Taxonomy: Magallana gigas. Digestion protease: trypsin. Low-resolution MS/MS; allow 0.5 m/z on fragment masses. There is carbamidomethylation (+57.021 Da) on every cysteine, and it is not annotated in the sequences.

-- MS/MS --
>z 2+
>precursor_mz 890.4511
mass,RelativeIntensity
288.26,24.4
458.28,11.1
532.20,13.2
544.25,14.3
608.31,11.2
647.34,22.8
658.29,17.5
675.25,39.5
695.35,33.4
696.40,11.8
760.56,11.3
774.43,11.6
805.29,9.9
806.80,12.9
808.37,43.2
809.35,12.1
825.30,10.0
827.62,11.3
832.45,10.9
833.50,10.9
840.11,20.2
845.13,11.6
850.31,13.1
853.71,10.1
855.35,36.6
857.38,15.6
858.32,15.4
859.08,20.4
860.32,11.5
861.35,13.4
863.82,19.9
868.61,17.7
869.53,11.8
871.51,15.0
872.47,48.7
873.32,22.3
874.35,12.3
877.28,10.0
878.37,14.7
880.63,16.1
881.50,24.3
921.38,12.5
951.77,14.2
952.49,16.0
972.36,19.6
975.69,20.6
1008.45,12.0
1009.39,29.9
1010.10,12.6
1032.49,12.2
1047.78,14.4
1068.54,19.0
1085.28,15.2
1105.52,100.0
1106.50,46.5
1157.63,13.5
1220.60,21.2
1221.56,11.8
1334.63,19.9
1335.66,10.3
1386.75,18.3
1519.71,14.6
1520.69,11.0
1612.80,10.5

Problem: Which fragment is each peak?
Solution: 608.31 [y5+] | 695.35 [y6+ +S] | 808.37 [y7+ +L] | 921.38 [y8+ +I] | 1008.45 [y9+ +S] | 1105.52 [y10+ +P] | 1220.60 [y11+ +D] | 1334.63 [y12+ +N] | 1519.71 [y14+ +NA] | 760.56 [y14++] | 675.25 [b6+] | 972.36 [b9+ +PSI] | 532.20 [a5+] | 881.50 [parent-H2O++] | 696.40 [y6+ isotope] | 809.35 [y7+ isotope] | 1106.50 [y10+ isotope] | 1221.56 [y11+ isotope] | 1335.66 [y12+ isotope] | 1520.69 [y14+ isotope]

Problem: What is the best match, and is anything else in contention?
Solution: LM(+15.99)NANDPSILSGYLQK
Match confidence: very high, 99%

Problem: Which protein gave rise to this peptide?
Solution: FYVE, RhoGEF and PH domain-containing protein 1 (A0A8W8LS32), residues 992 to 1007 (not unique: other genes encoding it, 4).

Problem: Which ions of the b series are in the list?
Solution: b6 and b9.